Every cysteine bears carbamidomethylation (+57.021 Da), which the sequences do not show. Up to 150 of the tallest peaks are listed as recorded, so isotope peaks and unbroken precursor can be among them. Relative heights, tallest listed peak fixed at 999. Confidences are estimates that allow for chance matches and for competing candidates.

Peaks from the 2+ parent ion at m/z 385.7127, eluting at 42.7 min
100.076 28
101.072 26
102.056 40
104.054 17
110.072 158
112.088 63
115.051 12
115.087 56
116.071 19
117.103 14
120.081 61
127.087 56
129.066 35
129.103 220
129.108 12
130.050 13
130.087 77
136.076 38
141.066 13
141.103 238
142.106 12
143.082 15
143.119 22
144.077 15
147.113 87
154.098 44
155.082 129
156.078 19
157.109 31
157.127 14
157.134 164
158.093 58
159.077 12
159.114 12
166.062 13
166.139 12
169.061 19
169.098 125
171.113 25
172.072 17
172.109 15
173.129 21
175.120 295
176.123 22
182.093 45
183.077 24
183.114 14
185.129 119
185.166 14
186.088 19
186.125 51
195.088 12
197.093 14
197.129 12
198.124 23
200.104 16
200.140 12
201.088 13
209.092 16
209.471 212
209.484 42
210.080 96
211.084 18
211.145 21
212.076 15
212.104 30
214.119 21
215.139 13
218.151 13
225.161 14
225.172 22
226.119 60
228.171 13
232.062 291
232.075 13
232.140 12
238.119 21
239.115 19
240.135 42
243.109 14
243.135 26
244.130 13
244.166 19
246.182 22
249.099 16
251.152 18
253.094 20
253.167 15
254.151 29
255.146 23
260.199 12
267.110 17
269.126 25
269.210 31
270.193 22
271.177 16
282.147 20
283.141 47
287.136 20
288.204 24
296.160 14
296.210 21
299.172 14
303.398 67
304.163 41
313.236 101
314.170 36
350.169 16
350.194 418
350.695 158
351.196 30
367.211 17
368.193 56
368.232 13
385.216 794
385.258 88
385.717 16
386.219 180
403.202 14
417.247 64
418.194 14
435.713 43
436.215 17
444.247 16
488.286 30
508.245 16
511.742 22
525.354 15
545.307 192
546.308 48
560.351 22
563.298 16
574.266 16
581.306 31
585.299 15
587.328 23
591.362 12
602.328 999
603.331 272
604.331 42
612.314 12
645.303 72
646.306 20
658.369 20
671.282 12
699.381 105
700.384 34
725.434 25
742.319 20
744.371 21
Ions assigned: 175.120 = y1 +R, 304.163 = y2 +E, 417.247 = y3 +I, 488.286 = y4 +A, 545.307 = y5 +G, 602.328 = y6 +G, 699.381 = y7 +P, 350.194 = y7^2+, 169.098 = b2 +AP, 226.119 = b3 +G, 283.141 = b4 +G, 157.109 = y1-H2O, 158.093 = y1-NH3, 287.136 = y2-NH3, 585.299 = y6-NH3, 141.103 = a2, 198.124 = a3, 255.146 = a4, 101.072 = internal GA-CO, 115.051 = internal GG, 127.087 = internal PG-CO, 129.066 = internal GA, 155.082 = internal PG, 157.134 = internal AI-CO, 185.129 = internal AI, 186.088 = internal GGA, 212.104 = internal PGG, 215.139 = internal IE-CO, 243.135 = internal IE, 296.160 = internal AIE-H2O, 299.172 = internal GGAI, 314.170 = internal AIE, 102.056 = immonium E, 112.088 = immonium R-NH3, 142.106 = a2 isotope, 176.123 = y1 isotope, 350.695 = y7^2+ isotope, 351.196 = y7^2+ 2nd isotope, 546.308 = y5 isotope, 603.331 = y6 isotope, 604.331 = y6 2nd isotope, 700.384 = y7 isotope
Likeliest peptide: APGGAIER [firm]
Mods: none | Elemental formula: C32H55N11O11 | Mass error: +3.4 ppm | Matched intensity: 49% | Backbone bonds with an ion: 7 of 7 | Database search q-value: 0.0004 | Observed mass: 769.411 Da | Specificity: one end was not made by the enzyme

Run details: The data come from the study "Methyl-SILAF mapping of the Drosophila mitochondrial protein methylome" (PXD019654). The sample was sourced from Drosophila melanogaster. The proteins had been digested by trypsin. Spectra were acquired by HCD fragmentation.